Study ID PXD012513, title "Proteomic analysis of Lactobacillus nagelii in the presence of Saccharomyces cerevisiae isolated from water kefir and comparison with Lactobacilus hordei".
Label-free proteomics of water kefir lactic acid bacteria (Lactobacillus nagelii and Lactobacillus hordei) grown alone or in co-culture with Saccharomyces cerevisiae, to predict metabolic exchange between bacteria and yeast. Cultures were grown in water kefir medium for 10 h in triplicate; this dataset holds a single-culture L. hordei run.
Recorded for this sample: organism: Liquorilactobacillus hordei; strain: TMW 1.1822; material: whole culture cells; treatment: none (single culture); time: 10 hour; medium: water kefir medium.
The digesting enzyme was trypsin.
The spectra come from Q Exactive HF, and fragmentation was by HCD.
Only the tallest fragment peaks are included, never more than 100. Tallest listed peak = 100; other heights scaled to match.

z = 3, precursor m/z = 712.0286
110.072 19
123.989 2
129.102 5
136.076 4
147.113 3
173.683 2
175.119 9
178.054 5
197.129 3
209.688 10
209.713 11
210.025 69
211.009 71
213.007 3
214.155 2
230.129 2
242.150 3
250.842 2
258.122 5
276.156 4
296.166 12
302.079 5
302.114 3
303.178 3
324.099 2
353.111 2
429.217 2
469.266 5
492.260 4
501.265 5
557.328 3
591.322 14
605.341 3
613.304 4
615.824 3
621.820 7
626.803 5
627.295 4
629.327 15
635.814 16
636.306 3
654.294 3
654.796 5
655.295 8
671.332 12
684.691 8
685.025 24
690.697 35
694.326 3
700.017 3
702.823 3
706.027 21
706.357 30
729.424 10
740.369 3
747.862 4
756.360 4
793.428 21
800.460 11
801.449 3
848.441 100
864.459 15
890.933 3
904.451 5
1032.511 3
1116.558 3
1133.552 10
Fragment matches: 110.072 is imm H, 136.076 is imm Y, 175.119 is y1, 214.155 is a2, 242.150 is b2, 303.178 is y5++, 469.266 is y9-CH4SO++, 492.260 is y4, 501.265 is y9++, 605.341 is y5, 615.824 is y11++, 626.803 is b10-H2O++, 627.295 is b10-NH3++, 635.814 is b10++, 671.332 is b11++, 690.697 is p-CH4SO+++, 706.027 is p-H2O+++, 706.357 is p-NH3+++, 729.424 is y7-CH4SO, 756.360 is b13-H2O++, 793.428 is y7, 800.460 is y8-CH4SO, 864.459 is y8, 904.451 is b7, 1032.511 is b8, 1133.552 is b9
Likeliest peptide: QLIDRYDQTHASTLAVM(ox)R
Estimated confidence: confident
Runners-up: none in contention
Modified residues: oxidation on M17; Chemical formula: C90H148N28O30S; Calculated monoisotopic mass: 2133.0637 Da; Bonds covered: 9 of 17; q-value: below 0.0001; Protein match: UTP--glucose-1-phosphate uridylyltransferase (BSQ49_08840, A0A3Q8CXX7); Organism: Liquorilactobacillus hordei